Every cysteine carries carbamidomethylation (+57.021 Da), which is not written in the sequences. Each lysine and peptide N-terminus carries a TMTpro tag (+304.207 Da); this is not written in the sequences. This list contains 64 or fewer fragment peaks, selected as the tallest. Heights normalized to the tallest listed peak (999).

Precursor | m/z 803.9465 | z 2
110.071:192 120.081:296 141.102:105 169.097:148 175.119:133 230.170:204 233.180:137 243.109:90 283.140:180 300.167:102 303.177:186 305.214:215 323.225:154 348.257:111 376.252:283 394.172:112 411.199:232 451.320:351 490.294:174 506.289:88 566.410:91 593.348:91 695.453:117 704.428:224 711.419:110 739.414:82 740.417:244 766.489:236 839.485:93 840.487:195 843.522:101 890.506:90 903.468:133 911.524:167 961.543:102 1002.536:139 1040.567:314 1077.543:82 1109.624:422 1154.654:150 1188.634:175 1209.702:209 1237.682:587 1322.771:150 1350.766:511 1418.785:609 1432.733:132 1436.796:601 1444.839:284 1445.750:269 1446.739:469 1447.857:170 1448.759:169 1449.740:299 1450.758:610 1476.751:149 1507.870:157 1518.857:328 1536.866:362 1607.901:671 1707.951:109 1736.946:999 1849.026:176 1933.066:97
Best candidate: NSVVWALTEQR
Match probability: 0.90
PTMs: only the fixed ones | Formula: C65[13C]7H116N18[15N]2O21 | Monoisotopic mass: 1605.8799 Da | Matched intensity: 10% | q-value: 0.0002 | Taxon: Rattus norvegicus | Precursor neutral mass: 1605.878 Da | Order not fixed by the main ion series: L7-E9
Ions assigned: 704.43 = b4, 305.21 = tag ion, 303.18 = y2, 1188.63 = y10, 1002.54 = y8, 175.12 = y1, 903.47 = y7, 961.54 = b6, 890.51 = b5, 506.29 = b2

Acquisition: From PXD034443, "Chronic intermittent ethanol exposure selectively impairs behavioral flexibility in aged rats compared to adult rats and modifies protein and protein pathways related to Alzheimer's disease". The sample is from Rattus norvegicus. The peptides come from proteins digested with trypsin. The instrument used was Q Exactive HF.